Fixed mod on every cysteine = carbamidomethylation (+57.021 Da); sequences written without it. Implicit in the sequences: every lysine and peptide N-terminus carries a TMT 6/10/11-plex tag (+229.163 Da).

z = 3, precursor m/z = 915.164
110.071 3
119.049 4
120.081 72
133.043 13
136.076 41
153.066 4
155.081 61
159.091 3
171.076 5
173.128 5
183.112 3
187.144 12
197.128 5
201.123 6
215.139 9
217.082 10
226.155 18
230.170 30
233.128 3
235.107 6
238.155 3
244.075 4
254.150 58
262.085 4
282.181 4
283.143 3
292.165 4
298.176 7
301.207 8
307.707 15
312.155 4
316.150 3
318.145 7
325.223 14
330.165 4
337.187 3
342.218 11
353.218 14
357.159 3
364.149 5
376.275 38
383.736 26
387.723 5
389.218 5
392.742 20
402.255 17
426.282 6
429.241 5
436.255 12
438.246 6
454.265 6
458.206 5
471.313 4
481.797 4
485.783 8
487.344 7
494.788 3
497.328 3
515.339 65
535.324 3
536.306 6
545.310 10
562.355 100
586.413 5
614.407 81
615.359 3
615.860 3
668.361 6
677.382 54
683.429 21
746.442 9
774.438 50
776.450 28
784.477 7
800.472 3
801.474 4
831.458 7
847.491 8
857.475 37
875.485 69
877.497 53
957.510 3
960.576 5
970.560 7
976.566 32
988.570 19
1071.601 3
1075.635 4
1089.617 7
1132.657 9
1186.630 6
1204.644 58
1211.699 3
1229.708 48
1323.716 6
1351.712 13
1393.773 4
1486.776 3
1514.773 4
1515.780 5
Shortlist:
1) ATLVCTITDFYPGVVTVDWK - 99%
Modified residues: only the fixed ones; Intensity explained: 81%; Bonds covered: 19 of 19; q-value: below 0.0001; Precursor neutral mass: 2742.470 Da
Annotation:
120.081,imm F
133.043,imm C(cam)
136.076,imm Y
155.081,internal PG
159.091,imm W
173.128,internal VT-CO
183.112,internal VT-H2O
187.144,internal TL-CO
197.128,internal TL-H2O
201.123,internal VT
215.139,internal TL
217.082,internal TD
230.170,cleaved tag
244.075,internal CT-H2O
254.150,internal PGV
262.085,internal CT
301.207,b(1)
312.155,internal ITD-H2O
316.150,internal TVD
318.145,internal YPG
330.165,internal ITD
353.218,internal PGVV
364.149,internal TDF
376.275,y(1)
402.255,b(2)
454.265,internal PGVVT
487.344,a(3)
497.328,b(3)-H2O
515.339,b(3)
562.355,y(2)
586.413,a(4)
614.407,b(4)
615.359,y(9)^2
615.860,y(9)^2+i
677.382,y(3)
746.442,a(5)
774.438,b(5)
776.450,y(4)
847.491,a(6)
857.475,b(6)-H2O
875.485,b(6)
877.497,y(5)
960.576,a(7)
970.560,b(7)-H2O
976.566,y(6)
988.570,b(7)
1071.601,b(8)-H2O
1075.635,y(7)
1089.617,b(8)
1132.657,y(8)
1186.630,b(9)-H2O
1204.644,b(9)
1211.699,y(9)-H2O
1229.708,y(9)
1323.716,a(10)
1351.712,b(10)
1486.776,a(11)
1514.773,b(11)
1515.780,b(11)+i

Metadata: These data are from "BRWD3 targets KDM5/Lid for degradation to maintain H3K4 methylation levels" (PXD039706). Material from Drosophila melanogaster was analysed. Peptides were generated by digestion with trypsin. Spectra were recorded on Orbitrap Fusion using HCD fragmentation.